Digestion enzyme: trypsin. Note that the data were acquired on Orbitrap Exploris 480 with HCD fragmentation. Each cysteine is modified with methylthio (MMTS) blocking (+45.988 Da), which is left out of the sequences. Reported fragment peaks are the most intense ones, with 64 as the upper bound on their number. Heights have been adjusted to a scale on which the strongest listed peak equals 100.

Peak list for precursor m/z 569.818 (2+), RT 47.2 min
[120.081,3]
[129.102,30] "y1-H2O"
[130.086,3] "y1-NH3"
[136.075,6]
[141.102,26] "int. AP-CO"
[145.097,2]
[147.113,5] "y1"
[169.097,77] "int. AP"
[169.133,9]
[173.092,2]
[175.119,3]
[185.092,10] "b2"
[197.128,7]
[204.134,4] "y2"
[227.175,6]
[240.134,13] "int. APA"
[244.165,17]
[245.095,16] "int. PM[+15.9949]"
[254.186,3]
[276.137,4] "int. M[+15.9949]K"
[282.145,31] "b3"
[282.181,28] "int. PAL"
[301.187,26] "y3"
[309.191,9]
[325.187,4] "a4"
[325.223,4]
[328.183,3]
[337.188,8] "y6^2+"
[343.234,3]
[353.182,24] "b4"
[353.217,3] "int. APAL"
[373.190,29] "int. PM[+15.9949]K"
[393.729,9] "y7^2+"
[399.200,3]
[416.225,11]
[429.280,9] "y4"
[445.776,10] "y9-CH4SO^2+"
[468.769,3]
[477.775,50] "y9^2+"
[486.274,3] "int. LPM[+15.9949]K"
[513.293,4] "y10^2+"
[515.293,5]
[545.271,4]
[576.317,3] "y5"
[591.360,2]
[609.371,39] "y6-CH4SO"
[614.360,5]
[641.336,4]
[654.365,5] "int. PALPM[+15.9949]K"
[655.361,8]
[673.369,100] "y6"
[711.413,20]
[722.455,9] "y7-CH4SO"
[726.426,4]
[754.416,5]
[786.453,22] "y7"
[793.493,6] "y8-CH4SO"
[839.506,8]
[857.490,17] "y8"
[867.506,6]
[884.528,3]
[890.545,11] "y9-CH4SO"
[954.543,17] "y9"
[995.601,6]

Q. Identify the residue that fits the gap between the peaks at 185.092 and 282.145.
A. The gap is 97.053, which matches proline (P), residue mass 97.053.

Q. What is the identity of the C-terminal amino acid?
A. The residue is lysine (K).

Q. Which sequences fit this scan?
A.
1. [+42.0106]-AAPALPM[+15.9949]KPGK, probability 99%

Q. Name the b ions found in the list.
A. b2, b3 and b4.